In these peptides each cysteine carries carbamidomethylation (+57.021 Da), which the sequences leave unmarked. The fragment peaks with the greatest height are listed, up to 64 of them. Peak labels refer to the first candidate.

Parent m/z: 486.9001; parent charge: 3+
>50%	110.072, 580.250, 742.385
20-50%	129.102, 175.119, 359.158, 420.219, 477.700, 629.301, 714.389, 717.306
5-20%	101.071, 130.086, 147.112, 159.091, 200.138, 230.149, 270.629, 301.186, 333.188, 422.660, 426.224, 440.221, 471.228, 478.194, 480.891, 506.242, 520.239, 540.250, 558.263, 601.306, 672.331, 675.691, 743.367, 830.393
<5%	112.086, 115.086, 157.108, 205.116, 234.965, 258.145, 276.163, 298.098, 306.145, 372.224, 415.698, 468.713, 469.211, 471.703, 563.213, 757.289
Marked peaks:
110.072 → immonium H
580.250 → y5
742.385 → b7
359.158 → y6 2+
714.389 → a7
717.306 → y6
629.301 → b6
420.219 → y4
175.119 → y1
601.306 → a6
558.263 → b5
480.891 → parent-H2O 3+
440.221 → b8 2+
270.629 → b5-H2O 2+
540.250 → b5-H2O
830.393 → y7
471.228 → b4
333.188 → y3
520.239 → b9 2+
101.071 → immonium Q
563.213 → y5-NH3
157.108 → y1-H2O
298.098 → int(HC)
306.145 → b6-H2O 2+
415.698 → y7 2+
112.086 → immonium R-NH3
276.163 → y2
Candidate sequences: {"RGEQSALHCSGTR": "99%"}
Modified residues: only the fixed ones; Elemental formula: C56H95N23O21S; Precursor error: -0.6 ppm; Bond coverage: 9 of 12; Source protein: Kinesin-like protein KIF12 (Kif12, Q9D2Z8); Location: 42-54; Taxon: Mus musculus

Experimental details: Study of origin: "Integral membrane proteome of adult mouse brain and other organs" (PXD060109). The sample was taken from Mus musculus. Sample details: genotype: wild type; material: kidney; extract: integral membrane fraction (carbonate-extracted); time: adult. Protease used: trypsin.